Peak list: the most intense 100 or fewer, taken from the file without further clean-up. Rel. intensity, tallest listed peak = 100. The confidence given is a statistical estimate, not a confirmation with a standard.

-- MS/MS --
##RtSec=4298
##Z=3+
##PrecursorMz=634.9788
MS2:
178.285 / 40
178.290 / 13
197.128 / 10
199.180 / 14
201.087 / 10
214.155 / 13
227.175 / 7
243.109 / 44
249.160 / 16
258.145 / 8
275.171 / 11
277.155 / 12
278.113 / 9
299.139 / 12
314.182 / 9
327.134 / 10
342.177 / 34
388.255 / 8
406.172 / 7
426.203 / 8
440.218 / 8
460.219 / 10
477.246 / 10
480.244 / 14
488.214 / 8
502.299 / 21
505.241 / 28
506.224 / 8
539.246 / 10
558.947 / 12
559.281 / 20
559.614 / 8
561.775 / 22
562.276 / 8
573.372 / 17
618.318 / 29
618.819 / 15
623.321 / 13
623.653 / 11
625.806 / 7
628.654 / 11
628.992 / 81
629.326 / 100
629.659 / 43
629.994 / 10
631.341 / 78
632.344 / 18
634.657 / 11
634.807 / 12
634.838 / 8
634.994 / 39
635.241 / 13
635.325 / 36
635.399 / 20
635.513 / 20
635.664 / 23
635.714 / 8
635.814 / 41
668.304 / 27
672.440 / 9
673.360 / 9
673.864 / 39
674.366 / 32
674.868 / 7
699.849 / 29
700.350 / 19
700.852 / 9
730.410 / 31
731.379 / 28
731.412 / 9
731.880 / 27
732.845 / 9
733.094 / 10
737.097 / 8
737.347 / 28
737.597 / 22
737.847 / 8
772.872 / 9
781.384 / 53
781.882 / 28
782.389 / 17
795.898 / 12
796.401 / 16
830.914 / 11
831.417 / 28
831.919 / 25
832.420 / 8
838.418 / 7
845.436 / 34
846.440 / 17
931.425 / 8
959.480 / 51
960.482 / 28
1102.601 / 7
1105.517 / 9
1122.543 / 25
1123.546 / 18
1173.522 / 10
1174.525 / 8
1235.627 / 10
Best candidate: GGQVYYLYNDVENIQK
Assignment confidence: 0.99
Modified residues: none | Calculated mass: 1901.9159 Da | Explained intensity: 45% | Cleavages seen: 12 of 15 | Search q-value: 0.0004 | From protein: Transcription-repair-coupling factor (mfd, P30958) | Organism: Escherichia coli | Order not shown by the fragments: G1-Q3, Q15-K16
Peak assignments:
y2: 275.171
y3: 388.255
y4: 502.299
y5: 631.341
y6: 730.410
y7: 845.436
y8: 959.480
y8++: 480.244
y9: 1122.543
y9++: 561.775
y10: 1235.627
y10++: 618.318
y11++: 699.849
y13++: 830.914
b3: 243.109
b4: 342.177
b5: 505.241
b6: 668.304
b7: 781.384
b10: 1173.522
y2-NH3: 258.145
y9-NH3: 1105.517
y12-NH3++: 772.872
b5-NH3: 488.214
a4: 314.182
a5: 477.246
internal YL-CO: 249.160
internal YL: 277.155
internal YN: 278.113
internal YY-CO: 299.139
internal YY: 327.134
internal VYY: 426.203
internal YYL: 440.218
internal LYND: 506.224
y9++ iso1: 562.276
y10++ iso1: 618.819
y5 iso1: 632.344
y11++ iso1: 700.350
y11++ iso2: 700.852
y6 iso1: 731.412
b7 iso1: 782.389
y7 iso1: 846.440
y8 iso1: 960.482
y9 iso1: 1123.546
b10 iso1: 1174.525

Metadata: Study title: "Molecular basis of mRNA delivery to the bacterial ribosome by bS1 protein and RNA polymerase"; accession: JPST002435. The sample is from Escherichia coli. Sample conditions: fraction: peptide SEC fraction 11. The proteins had been digested by trypsin. The peptides were measured on Orbitrap Fusion Lumos.